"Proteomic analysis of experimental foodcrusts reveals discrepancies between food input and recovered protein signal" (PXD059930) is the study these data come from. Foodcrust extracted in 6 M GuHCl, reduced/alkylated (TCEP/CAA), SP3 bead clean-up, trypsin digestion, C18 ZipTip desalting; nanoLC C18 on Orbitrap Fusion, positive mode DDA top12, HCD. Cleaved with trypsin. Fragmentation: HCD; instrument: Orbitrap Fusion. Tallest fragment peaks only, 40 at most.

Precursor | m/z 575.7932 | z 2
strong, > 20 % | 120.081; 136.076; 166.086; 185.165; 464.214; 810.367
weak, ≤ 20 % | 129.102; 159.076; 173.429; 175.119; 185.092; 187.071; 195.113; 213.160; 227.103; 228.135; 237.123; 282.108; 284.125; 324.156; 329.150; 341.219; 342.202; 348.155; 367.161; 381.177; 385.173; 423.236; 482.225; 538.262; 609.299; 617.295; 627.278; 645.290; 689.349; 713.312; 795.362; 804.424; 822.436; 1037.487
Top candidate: LVQPPEGTYF
Posterior probability: 99%
Modified residues: none | Organism: Beta vulgaris | Precursor neutral mass: 1149.572 Da | Order taken from the database: P5-T8
Interpreted peaks: 120.08 [Imm-F], 136.08 [Imm-Y], 159.08 [int GT], 166.09 [y1], 185.17 [a2], 187.07 [int EG], 195.11 [int PP], 213.16 [b2], 227.10 [int PE], 228.14 [int VQ], 284.13 [int PEG], 324.16 [int PPE], 329.15 [y2], 341.22 [b3], 381.18 [int PPEG], 385.17 [int PEGT], 482.23 [int PPEGT], 645.29 [int PPEGTY], 713.31 [y6], 804.42 [b8-H2O], 810.37 [y7], 822.44 [b8], 1037.49 [y9]